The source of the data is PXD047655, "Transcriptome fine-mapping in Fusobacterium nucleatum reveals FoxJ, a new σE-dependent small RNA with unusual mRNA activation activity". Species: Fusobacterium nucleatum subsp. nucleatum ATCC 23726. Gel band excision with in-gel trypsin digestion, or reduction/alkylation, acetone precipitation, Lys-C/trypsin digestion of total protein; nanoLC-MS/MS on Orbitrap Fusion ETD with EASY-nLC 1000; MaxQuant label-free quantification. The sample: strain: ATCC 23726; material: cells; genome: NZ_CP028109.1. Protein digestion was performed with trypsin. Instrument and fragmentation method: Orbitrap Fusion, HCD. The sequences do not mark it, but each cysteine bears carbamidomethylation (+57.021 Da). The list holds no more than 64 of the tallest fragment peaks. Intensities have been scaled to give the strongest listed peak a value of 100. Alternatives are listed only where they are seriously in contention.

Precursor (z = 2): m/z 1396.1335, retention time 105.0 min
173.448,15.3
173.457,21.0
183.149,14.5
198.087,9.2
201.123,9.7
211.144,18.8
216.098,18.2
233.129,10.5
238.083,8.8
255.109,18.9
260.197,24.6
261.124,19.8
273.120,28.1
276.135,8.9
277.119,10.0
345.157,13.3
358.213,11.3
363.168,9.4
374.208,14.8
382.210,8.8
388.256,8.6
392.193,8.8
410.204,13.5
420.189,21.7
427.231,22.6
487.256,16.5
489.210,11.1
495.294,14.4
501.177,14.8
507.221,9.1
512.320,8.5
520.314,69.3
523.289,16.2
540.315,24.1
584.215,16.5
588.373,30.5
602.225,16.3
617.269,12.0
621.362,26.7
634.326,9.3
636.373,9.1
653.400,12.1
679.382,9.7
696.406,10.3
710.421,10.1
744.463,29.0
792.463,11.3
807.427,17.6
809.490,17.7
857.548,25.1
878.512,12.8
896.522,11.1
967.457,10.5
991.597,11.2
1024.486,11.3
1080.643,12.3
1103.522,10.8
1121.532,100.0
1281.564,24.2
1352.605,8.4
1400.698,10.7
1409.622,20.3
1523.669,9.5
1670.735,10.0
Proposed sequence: GSQFSQPLFEFNGACPGCGETPYLK
Estimated confidence: high, 99%
Modifications: only the fixed ones; Calculated monoisotopic mass: 2790.2418 Da; Error: +3.8 ppm; Backbone bonds with an ion: 15 of 24; Protein: Pyruvate synthase (nifJ, D5RDA3); Residues: 812-836; Neutral mass: 2790.252 Da
Fragment assignments: 260.197 (y_2); 520.314 (y_4); 621.362 (y_5); 807.427 (y_7); 967.457 (y_8); 1024.486 (y_9); 1281.564 (y_11); 1352.605 (y_12); 1409.622 (y_13); 1523.669 (y_14); 273.120 (b_3); 420.189 (b_4); 507.221 (b_5); 1121.532 (b_10); 1670.735 (b_15); 255.109 (b_3-18); 489.210 (b_5-18); 617.269 (b_6-18); 1103.522 (b_10-18); 392.193 (a_4); 183.149 (internal-PL-28); 198.087 (internal-SQ-18); 211.144 (internal-PL); 216.098 (internal-SQ); 233.129 (internal-PY-28); 261.124 (internal-PY); 276.135 (internal-QF); 277.119 (internal-FE); 345.157 (internal-SQF-18); 358.213 (internal-PLF); 363.168 (internal-SQF); 374.208 (internal-PYL); 487.256 (internal-PLFE); 501.177 (internal-PGCGE); 602.225 (internal-PGCGET); 634.326 (internal-PLFEF)